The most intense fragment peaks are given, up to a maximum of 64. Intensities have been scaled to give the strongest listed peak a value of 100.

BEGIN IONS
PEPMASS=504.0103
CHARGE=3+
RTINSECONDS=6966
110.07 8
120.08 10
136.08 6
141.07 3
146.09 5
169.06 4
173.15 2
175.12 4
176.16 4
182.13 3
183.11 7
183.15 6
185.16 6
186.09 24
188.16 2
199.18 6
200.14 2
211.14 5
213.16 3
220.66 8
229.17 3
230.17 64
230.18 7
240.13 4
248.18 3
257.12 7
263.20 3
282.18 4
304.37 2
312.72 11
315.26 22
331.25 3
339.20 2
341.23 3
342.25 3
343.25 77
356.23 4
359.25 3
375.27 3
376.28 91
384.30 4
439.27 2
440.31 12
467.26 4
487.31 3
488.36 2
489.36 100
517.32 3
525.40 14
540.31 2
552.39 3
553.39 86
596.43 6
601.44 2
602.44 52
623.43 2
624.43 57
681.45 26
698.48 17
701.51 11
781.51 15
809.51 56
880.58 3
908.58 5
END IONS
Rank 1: (tmt)-LPLAGQVLLK(tmt)
Reliability: confident, 99%
Formula: C66[13C]8H130N14[15N]2O16 | Theoretical neutral mass: 1509.0060 Da | Cleavages seen: 9 of 9 | From protein: Insulin-like growth factor 2 mRNA-binding protein 2 (IGF2BP2, Q9Y6M1) | Position in protein: 28-37 | Stretches of unproven order: none
Peaks accounted for: {"y1": 376.28, "y2": 489.36, "y3": 602.44, "y4": 701.51, "b1": 343.25, "b2": 440.31, "b3": 553.39, "b4": 624.43, "b5": 681.45, "b6": 809.51, "b7": 908.58, "y1-NH3": 359.25, "a1": 315.26, "a3": 525.40, "a4": 596.43, "a6": 781.51, "a7": 880.58, "int PL-CO": 183.15, "int VL-CO": 185.16, "int GQ": 186.09, "int PL": 211.14, "int VL": 213.16, "int AGQ": 257.12, "int PLA": 282.18, "int PLAG": 339.20, "int PLAGQ": 467.26, "tag ion": 230.17}

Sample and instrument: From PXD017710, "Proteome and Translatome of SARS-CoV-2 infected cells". Organism: Homo sapiens. The sample: run type: fraction series; material: cells; fraction: 8. Proteins were digested with trypsin. Fragmentation: HCD; instrument: Q Exactive HF.